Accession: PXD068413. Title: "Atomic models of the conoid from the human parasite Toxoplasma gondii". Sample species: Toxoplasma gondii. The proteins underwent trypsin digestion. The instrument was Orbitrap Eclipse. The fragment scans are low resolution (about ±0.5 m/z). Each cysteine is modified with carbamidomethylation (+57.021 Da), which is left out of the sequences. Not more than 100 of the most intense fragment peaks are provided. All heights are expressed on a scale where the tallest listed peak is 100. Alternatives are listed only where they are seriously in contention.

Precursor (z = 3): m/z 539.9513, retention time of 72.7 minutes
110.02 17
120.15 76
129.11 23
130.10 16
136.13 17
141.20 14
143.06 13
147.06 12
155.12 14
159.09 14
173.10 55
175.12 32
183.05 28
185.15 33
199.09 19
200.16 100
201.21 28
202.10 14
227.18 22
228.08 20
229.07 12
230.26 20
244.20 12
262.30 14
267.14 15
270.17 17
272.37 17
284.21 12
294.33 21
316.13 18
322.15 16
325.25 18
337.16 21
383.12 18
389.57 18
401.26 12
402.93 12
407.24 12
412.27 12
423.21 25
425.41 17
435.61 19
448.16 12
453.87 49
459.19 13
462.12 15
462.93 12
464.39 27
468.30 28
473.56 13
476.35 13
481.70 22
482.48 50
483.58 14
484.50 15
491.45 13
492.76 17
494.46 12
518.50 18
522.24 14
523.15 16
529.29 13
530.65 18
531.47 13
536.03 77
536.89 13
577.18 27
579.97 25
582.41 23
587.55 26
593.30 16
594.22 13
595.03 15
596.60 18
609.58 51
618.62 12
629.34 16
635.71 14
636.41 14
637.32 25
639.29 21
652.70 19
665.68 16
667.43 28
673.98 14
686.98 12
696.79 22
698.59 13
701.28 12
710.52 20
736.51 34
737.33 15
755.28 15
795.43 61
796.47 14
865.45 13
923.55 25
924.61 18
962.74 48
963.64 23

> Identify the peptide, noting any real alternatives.
EASLFFQQELLHR, almost certain

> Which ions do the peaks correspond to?
y1 175.12, y5 667.43, y6 795.43, y7 923.55, y8++ 536.03, y9++ 609.58, b4 401.26, b7++ 412.27, b8++ 476.35, a2 173.10, immonium H 110.02, immonium F 120.15, y6 iso1 796.47, y7 iso1 924.61